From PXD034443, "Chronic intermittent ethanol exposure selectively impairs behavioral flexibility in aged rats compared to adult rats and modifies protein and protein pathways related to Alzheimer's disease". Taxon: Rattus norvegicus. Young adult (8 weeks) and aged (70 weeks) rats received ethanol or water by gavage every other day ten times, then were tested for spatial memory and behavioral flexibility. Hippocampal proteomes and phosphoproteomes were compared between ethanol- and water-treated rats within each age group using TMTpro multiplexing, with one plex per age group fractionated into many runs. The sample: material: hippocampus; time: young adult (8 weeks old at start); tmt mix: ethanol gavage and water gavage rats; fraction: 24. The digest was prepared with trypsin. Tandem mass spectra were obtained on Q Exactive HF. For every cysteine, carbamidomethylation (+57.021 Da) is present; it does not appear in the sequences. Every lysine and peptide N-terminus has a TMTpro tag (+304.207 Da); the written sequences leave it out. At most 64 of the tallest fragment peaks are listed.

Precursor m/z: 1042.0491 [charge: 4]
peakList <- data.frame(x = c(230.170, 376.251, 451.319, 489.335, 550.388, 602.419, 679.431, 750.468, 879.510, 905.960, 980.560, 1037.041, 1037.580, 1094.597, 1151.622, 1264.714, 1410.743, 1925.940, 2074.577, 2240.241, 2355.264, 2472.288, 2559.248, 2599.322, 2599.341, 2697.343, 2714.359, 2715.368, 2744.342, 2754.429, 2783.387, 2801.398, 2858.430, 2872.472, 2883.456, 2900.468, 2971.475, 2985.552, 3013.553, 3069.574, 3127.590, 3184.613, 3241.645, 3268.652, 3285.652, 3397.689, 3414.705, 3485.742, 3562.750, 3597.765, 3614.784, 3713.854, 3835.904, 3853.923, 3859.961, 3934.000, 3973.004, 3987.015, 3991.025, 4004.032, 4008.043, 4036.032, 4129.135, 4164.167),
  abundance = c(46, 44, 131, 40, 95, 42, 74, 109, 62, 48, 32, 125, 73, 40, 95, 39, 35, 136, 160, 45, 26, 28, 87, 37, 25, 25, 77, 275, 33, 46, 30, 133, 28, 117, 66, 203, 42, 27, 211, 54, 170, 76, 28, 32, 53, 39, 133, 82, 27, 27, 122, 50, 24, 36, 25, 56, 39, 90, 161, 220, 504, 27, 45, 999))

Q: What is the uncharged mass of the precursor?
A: 4164.167 Da, found by subtracting 1.00728 from the m/z and multiplying the difference by 4.

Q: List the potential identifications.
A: ALLGFSSDVTDREDDKNQDSVINGTEAEVK
Conf.: almost certain, 99%
Lower-ranked matches: none close

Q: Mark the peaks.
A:
| m/z | ion |
|---|---|
| 451.319 | y1+ |
| 550.388 | y2+ |
| 679.431 | y3+ |
| 750.468 | y4+ |
| 879.510 | y5+ |
| 1037.580 | y7+ |
| 1151.622 | y8+ |
| 1264.714 | y9+ |
| 2240.241 | y15+ |
| 2355.264 | y16+ |
| 2599.341 | y18+ |
| 376.251 | b1+ |
| 489.335 | b2+ |
| 602.419 | b3+ |
| 1410.743 | b11+ |
| 905.960 | b14++ |
| 1925.940 | b15+ |
| 2472.288 | b17+ |
| 2715.368 | b19+ |
| 2697.343 | b19-H2O+ |
| 2883.456 | b21-H2O+ |
| 3268.652 | b25-H2O+ |
| 3397.689 | b26-H2O+ |
| 3597.765 | b28-H2O+ |

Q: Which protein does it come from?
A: Striatin (Strn, P70483), residues 185 to 214 (other genes whose proteins hold it: 1).